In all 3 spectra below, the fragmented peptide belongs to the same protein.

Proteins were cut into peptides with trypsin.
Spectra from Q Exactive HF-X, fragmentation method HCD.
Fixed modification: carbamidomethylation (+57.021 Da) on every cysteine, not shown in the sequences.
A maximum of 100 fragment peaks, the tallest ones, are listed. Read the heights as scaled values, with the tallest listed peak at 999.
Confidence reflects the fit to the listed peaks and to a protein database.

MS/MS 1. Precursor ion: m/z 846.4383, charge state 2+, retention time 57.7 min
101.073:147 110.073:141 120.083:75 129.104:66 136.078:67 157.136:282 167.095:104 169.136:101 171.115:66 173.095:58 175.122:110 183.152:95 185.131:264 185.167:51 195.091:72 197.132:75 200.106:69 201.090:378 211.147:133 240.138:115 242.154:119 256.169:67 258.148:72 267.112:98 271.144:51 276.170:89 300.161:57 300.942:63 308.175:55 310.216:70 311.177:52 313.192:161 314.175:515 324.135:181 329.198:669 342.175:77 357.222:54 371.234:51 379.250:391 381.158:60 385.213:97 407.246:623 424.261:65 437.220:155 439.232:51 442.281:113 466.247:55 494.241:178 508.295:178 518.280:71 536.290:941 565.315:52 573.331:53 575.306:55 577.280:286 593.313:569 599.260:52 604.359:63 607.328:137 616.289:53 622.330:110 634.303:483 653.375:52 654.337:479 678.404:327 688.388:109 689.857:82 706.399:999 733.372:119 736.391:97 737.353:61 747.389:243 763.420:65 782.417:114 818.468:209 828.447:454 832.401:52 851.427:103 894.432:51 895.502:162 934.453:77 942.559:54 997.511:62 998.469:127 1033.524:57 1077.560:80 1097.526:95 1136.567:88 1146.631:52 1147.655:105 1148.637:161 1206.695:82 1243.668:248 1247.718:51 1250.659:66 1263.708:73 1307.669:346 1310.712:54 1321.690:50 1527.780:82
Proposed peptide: AELAPLVM(+15.99)DYMIPGR, very high
Matched peaks: 175.122 is y1 | 329.198 is y3 | 442.281 is y4 | 573.331 is y5 | 736.391 is y6 | 851.427 is y7 | 1097.526 is y9 | 1307.669 is y11 | 654.337 is y11 2+ | 689.857 is y12 2+ | 201.090 is b2 | 314.175 is b3 | 385.213 is b4 | 934.453 is y8-CH4SO | 1033.524 is y9-CH4SO | 1243.668 is y11-CH4SO | 173.095 is a2 | 136.078 is immonium Y

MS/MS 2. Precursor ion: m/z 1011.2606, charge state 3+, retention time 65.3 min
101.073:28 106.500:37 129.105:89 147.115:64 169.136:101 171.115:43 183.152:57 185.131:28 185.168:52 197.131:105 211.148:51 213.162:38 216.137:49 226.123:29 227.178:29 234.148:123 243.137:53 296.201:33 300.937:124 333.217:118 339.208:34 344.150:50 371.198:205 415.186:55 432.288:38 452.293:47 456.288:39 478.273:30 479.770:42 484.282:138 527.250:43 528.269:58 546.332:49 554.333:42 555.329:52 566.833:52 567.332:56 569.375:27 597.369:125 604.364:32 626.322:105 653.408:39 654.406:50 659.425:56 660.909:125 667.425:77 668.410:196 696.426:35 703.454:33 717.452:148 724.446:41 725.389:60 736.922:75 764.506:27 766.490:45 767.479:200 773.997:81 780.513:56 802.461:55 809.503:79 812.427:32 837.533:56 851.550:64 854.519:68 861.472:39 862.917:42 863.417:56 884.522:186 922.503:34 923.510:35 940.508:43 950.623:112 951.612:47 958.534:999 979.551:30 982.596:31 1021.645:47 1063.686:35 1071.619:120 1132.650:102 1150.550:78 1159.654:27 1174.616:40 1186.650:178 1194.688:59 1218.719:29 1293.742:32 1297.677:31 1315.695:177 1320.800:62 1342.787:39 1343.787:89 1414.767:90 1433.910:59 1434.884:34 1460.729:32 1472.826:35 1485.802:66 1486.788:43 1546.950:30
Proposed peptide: LEQILAVSKPQLIIAVEDLPSDLNVVSK, very high
Matched peaks: 147.115 is y1 | 234.148 is y2 | 333.217 is y3 | 432.288 is y4 | 546.332 is y5 | 659.425 is y6 | 861.472 is y8 | 958.534 is y9 | 479.770 is y9 2+ | 1071.619 is y10 | 1186.650 is y11 | 1315.695 is y12 | 1414.767 is y13 | 1485.802 is y14 | 243.137 is b2 | 371.198 is b3 | 484.282 is b4 | 597.369 is b5 | 668.410 is b6 | 767.479 is b7 | 854.519 is b8 | 982.596 is b9 | 604.364 is b11 2+ | 1320.800 is b12 | 660.909 is b12 2+ | 1433.910 is b13 | 717.452 is b13 2+ | 773.997 is b14 2+ | 809.503 is b15 2+ | 129.105 is y1-H2O | 216.137 is y2-H2O | 1297.677 is y12-H2O | 456.288 is a4 | 569.375 is a5 | 171.115 is int(AV) | 183.152 is int(LP-CO) | 185.131 is int(LA) | 211.148 is int(LP) | 226.123 is int(PQ) | 227.178 is int(IL) | 339.208 is int(PQL) | 344.150 is int(VED) | 415.186 is int(AVED) | 452.293 is int(PQLI) | 527.250 is int(PSDLN) | 626.322 is int(PSDLNV) | 101.073 is immonium Q

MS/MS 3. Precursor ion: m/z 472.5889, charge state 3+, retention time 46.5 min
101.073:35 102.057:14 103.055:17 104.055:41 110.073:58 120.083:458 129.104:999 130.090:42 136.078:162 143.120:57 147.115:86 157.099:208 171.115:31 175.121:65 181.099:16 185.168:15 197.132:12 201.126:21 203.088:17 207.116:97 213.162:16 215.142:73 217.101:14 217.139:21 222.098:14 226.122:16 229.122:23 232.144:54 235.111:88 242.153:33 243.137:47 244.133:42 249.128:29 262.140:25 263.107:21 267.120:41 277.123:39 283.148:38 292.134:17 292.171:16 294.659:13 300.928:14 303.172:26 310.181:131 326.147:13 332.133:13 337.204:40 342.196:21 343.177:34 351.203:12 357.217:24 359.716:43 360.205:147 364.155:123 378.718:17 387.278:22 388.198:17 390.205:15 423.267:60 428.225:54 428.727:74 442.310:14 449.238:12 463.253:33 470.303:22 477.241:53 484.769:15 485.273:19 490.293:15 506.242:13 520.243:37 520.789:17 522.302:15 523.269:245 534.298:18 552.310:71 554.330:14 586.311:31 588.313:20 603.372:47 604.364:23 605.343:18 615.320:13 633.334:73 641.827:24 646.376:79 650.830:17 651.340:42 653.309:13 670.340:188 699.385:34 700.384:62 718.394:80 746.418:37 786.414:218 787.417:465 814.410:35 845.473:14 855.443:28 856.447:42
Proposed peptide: FEKDLLFYQGR, very high
Matched peaks: 175.121 is y1 | 232.144 is y2 | 360.205 is y3 | 523.269 is y4 | 262.140 is y4 2+ | 670.340 is y5 | 277.123 is b2 | 520.243 is b4 | 633.334 is b5 | 746.418 is b6 | 342.196 is y3-H2O | 343.177 is y3-NH3 | 506.242 is y4-NH3 | 653.309 is y5-NH3 | 615.320 is b5-H2O | 249.128 is a2 | 357.217 is int(KDL) | 470.303 is int(KDLL) | 101.073 is immonium Q | 102.057 is immonium E | 120.083 is immonium F | 136.078 is immonium Y

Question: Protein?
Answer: D-alanine--D-alanyl carrier protein ligase (dltA, A0A1D2LZF9, Brochothrix thermosphacta).

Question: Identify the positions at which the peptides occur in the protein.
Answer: LEQILAVSKPQLIIAVEDLPSDLNVVSK (91-118), FEKDLLFYQGR (388-398), AELAPLVMDYMIPGR (465-479).

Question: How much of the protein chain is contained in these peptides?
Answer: In residues: 54 of 505, or 11%.